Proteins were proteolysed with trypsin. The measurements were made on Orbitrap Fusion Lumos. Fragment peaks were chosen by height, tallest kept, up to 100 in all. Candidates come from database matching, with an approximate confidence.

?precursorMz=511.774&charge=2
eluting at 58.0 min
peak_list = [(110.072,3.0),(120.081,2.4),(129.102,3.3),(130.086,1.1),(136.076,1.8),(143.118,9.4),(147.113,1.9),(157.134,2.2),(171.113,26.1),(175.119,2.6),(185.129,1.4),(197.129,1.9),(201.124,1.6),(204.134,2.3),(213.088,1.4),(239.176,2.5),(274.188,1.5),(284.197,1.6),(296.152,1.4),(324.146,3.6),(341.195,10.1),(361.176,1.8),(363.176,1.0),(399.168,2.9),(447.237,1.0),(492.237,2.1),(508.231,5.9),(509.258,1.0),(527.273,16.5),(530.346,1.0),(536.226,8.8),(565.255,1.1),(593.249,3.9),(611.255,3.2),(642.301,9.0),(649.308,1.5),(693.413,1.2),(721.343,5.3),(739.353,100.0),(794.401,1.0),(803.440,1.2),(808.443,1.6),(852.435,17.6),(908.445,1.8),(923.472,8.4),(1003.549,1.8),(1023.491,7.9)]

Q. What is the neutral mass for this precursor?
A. Neutral mass = 2 × (m/z − 1.00728) = 1021.533 Da.

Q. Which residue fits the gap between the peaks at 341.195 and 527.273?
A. The residue matching the gap of 186.078 is tryptophan (W), residue mass 186.079.

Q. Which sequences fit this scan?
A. {"VALPDWHGK": "99%"}

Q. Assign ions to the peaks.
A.
ion	m/z
y1 +K	147.113
y2 +G	204.134
y3 +H	341.195
y4 +W	527.273
y5 +D	642.301
y6 +P	739.353
y7 +L	852.435
y8 +A	923.472
b2 +VA	171.113
b3 +L	284.197
y1-H2O	129.102
y1-NH3	130.086
y6-H2O	721.343
y6-H2O^2	361.176
a2	143.118
int AL-CO	157.134
int AL	185.129
int PD	213.088
int WH-CO	296.152
int WH	324.146
int PDW	399.168
int PDWH	536.226
int PDWHG	593.249
imm(H)	110.072